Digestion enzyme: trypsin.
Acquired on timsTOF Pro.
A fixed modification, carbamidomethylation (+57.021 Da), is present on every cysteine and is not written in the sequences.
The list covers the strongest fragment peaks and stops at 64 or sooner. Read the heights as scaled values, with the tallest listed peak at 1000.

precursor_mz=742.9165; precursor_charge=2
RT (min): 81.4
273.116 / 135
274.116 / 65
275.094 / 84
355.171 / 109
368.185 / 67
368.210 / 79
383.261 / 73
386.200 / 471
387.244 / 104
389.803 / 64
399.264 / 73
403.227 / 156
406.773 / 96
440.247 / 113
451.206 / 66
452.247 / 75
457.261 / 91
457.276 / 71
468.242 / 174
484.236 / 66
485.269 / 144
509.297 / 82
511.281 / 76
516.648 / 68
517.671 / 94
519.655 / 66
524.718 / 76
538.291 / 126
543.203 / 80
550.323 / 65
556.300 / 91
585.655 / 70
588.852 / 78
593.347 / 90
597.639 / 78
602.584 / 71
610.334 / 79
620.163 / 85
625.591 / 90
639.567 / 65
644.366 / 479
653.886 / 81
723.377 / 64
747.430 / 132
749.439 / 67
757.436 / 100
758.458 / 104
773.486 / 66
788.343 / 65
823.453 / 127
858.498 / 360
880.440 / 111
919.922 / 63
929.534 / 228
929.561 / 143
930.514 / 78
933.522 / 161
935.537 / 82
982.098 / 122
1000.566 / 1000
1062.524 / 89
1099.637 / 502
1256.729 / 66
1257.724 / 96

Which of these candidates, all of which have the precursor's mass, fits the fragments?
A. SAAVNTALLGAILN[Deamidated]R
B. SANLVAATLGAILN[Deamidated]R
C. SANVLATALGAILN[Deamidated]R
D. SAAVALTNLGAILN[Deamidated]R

B, sequence SANLVAATLGAILN[Deamidated]R. Matched b and y ion counts: 2 for A, 11 for B, 7 for C and 2 for D.

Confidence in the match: 95%
Assignments: 273.116 (b3), 368.185 (b4-H2O), 386.200 (b4), 403.227 (y3), 457.276 (a5), 468.242 (b5-NH3), 485.269 (b5), 538.291 (b6-H2O), 550.323 (y11++), 556.300 (b6), 644.366 (y6), 823.453 (b9-H2O), 858.498 (y8), 929.534 (y9), 1000.566 (y10), 1099.637 (y11)